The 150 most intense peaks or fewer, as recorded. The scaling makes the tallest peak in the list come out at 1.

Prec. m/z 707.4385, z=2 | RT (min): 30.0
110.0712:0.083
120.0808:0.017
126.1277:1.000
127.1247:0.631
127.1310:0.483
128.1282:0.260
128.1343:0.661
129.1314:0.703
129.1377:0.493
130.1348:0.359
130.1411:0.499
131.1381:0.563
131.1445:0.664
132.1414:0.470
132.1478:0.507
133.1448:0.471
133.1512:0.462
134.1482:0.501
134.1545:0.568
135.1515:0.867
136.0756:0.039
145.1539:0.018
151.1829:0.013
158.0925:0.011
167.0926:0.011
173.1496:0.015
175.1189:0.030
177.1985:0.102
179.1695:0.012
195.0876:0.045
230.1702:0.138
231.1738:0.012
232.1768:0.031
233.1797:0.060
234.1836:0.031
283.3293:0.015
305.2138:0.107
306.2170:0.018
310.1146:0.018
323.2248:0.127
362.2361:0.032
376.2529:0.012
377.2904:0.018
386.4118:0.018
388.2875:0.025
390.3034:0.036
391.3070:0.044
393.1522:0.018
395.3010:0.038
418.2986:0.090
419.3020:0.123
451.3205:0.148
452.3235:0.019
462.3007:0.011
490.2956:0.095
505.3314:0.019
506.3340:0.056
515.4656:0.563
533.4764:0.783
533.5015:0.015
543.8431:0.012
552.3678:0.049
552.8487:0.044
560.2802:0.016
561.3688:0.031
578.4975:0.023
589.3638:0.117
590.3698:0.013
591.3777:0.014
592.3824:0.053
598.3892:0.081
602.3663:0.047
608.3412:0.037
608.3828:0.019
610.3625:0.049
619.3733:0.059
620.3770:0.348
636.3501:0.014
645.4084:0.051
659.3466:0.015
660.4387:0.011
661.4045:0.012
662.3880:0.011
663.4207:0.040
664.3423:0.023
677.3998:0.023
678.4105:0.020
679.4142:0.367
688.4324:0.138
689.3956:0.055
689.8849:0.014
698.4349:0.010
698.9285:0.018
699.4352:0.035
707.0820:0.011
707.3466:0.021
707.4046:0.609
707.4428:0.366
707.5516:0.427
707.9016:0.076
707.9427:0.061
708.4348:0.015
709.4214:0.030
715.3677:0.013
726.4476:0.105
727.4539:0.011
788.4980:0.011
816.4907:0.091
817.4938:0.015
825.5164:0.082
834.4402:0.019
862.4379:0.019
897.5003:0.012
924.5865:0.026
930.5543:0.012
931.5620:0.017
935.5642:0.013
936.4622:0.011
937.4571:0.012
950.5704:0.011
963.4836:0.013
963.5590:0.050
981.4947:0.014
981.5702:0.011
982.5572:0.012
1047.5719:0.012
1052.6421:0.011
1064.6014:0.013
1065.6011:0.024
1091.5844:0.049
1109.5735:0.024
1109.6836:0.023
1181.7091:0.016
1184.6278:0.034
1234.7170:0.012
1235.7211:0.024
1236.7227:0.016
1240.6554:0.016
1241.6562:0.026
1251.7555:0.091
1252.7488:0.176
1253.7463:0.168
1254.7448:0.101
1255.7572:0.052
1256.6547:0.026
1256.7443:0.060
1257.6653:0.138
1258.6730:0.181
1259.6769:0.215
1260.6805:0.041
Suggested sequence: [TMTpro]-GQVVQFK[TMTpro]
Confidence: 0.99
Modified residues: a TMTpro tag on the N-terminus and a TMTpro tag on K7
Monoisotopic mass: 1412.8637 Da
Mass error: -0.9 ppm
Cleavages seen: 6 of 6
Organism: Mus musculus
Neutral mass: 1412.862 Da
Residues whose order the peaks leave open: none
Fragment matches: 120.0808 = immonium F | 126.1277 = reporter ion | 127.1247 = reporter ion | 127.1310 = reporter ion | 128.1282 = reporter ion | 128.1343 = reporter ion | 129.1314 = reporter ion | 129.1377 = reporter ion | 130.1348 = reporter ion | 130.1411 = reporter ion | 131.1381 = reporter ion | 131.1445 = reporter ion | 132.1414 = reporter ion | 132.1478 = reporter ion | 133.1448 = reporter ion | 133.1512 = reporter ion | 134.1482 = reporter ion | 134.1545 = reporter ion | 135.1515 = reporter ion | 305.2138 = tag ion | 306.2170 = tag ion 13C | 362.2361 = b1 | 451.3205 = y1 | 452.3235 = y1 13C | 462.3007 = a2 | 490.2956 = b2 | 561.3688 = a3 | 589.3638 = b3 | 590.3698 = b3 13C | 598.3892 = y2 | 660.4387 = a4 | 688.4324 = b4 | 698.4349 = parent-H2O++ | 698.9285 = parent-NH3++ | 707.4428 = parent++ | 707.9427 = parent++ 13C | 708.4348 = y3-H2O | 709.4214 = y3-NH3 | 726.4476 = y3 | 727.4539 = y3 13C | 788.4980 = a5 | 816.4907 = b5 | 817.4938 = b5 13C | 825.5164 = y4 | 924.5865 = y5 | 935.5642 = a6 | 963.5590 = b6 | 1052.6421 = y6

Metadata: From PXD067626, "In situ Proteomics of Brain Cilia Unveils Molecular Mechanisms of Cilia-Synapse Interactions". In terms of species, the sample is from Mus musculus. The sample: extract: streptavidin-enriched biotinylated proteins; fraction: fraction 6. Protease for the digest: trypsin. Acquired with HCD fragmentation.